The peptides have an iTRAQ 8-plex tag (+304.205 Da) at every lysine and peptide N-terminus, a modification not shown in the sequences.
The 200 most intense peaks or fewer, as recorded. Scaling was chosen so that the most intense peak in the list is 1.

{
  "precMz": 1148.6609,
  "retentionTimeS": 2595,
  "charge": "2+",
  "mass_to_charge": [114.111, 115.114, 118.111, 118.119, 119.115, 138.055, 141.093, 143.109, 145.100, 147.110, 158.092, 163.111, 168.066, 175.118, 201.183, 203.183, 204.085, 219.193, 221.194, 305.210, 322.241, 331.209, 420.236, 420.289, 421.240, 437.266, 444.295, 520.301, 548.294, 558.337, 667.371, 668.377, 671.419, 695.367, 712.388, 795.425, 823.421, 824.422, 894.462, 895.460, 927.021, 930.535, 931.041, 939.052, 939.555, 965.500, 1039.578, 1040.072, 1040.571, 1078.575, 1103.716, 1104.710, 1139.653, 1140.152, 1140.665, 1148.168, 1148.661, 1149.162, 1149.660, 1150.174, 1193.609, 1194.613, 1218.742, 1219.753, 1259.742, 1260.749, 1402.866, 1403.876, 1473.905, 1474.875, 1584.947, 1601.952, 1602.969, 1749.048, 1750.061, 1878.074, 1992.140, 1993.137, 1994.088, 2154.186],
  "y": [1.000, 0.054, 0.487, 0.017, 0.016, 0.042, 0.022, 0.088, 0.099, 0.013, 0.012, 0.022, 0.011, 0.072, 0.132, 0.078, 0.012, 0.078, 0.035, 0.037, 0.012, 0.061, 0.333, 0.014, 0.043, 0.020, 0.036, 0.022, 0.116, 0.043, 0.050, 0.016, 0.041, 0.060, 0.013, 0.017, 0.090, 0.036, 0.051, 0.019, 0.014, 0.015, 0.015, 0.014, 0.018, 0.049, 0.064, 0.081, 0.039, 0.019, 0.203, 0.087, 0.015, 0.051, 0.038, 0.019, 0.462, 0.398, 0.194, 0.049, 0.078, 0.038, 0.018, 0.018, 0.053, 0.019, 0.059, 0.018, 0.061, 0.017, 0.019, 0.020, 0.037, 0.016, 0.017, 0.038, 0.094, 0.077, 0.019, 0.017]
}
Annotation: y1+ = 175.118 | y3+ = 331.209 | y4+ = 444.295 | y5+ = 558.337 | y6+ = 671.419 | y7+ = 1103.716 | y8+ = 1218.742 | y10+ = 1402.866 | y11+ = 1473.905 | y12+ = 1601.952 | y13+ = 1749.048 | y14++ = 939.052 | b1+ = 420.236 | b2+ = 548.294 | b3+ = 695.367 | b4+ = 823.421 | b5+ = 894.462 | b6+ = 965.500 | b7+ = 1078.575 | b8+ = 1193.609 | b11++ = 927.021 | y1-NH3+ = 158.092 | y12-NH3+ = 1584.947 | y14-NH3++ = 930.535 | a2+ = 520.301 | a3+ = 667.371 | a4+ = 795.425 | prec-H2O++ = 1139.653 | prec-NH3++ = 1140.152 | prec++ = 1148.661 | tag ion = 305.210 | reporter = 114.111 | reporter = 115.114 | reporter = 118.111 | reporter = 118.119 | reporter = 119.115 | b1+ M+1 = 421.240 | a3+ M+1 = 668.377 | b4+ M+1 = 824.422 | b5+ M+1 = 895.460 | y14-NH3++ M+1 = 931.041 | y14++ M+1 = 939.555 | y7+ M+1 = 1104.710 | prec++ M+1 = 1149.162 | prec++ M+2 = 1149.660 | b8+ M+1 = 1194.613 | y8+ M+1 = 1219.753 | y10+ M+1 = 1403.876 | y13+ M+1 = 1750.061
Hits:
- DQFQAALDKINIGVR (prob. 0.99)
Modified residues: only the fixed ones | Chemical formula: C88[13C]14H170N28[15N]2O29 | Theoretical neutral mass: 2295.3160 Da | Bond coverage: 13 of 14 | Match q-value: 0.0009 | Precursor neutral mass: 2295.307 Da | Order not shown by the fragments: G13-V14

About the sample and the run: The proteins had been digested by trypsin. The instrument used was Q Exactive.